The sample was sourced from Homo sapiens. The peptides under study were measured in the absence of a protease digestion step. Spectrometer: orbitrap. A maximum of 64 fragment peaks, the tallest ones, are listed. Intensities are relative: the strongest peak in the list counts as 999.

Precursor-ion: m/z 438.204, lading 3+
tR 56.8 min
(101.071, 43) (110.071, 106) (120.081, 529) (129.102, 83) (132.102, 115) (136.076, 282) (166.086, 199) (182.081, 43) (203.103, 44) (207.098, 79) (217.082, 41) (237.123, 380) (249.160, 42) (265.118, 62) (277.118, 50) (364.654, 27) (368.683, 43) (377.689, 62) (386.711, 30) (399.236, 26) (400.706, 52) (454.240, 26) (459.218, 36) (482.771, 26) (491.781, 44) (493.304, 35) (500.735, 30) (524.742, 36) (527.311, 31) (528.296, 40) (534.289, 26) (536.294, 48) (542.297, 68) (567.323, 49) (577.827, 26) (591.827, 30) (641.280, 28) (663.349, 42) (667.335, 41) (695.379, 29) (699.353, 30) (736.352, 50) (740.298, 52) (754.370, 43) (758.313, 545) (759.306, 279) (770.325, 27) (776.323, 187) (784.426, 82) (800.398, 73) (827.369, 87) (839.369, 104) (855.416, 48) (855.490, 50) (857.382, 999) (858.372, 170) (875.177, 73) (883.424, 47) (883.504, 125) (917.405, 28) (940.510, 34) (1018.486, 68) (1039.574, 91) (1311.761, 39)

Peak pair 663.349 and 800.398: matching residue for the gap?
The distance between the peaks is 137.049, which fits the residue mass of histidine (H), 137.059.

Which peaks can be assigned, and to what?
imm F 120.081; a2 237.123; imm Y 136.076; y1 166.086; imm H 110.071; b6 800.398; b8 1018.486; b2 265.118; b6^2+ 400.706; y2-H2O 277.118; LERH internal 536.294; b5 663.349; y8^2+ 524.742; b8-H2O^2+ 500.735; y7-H2O 917.405; LER internal 399.236

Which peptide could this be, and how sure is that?
#1 TYLERHMSEF - 95%

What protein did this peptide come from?
Proteasome subunit alpha type-1 (PSMA1, P25786), residues 170 to 179.